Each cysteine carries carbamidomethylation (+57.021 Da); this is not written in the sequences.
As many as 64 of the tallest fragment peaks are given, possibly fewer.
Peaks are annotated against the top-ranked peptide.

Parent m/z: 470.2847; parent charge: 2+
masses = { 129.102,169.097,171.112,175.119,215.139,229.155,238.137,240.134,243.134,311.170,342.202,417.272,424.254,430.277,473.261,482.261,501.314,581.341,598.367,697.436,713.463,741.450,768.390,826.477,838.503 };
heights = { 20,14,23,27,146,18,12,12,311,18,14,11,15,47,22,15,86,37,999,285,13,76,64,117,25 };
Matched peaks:
169.097: internal-PA
175.119: y1
215.139: a2
240.134: internal-PAA
243.134: b2
311.170: internal-PAAA
342.202: b3
424.254: internal-PAAAL
430.277: y4
501.314: y5
581.341: y6-NH3
598.367: y6
697.436: y7
826.477: y8
Best candidate: IEVPAAALR [almost certain, 99%]
Formula: C42H74N12O12 | Calculated monoisotopic mass: 938.5549 Da | Precursor mass error: -0.1 ppm | Explained intensity: 88% | Bonds covered: 6 of 8 | Measured neutral mass: 938.555 Da | Termini: one end was not made by the enzyme

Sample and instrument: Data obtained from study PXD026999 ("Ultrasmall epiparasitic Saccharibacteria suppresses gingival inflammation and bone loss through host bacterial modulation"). The sample was taken from Schaalia odontolytica. Conditions of this sample: material: cell wall; medium: brain heart infusion (BHI) broth; time: 24 h growth; extract: mutanolysin-released cell wall proteins. The enzyme used for digestion was trypsin. Instrument of acquisition: Orbitrap Fusion.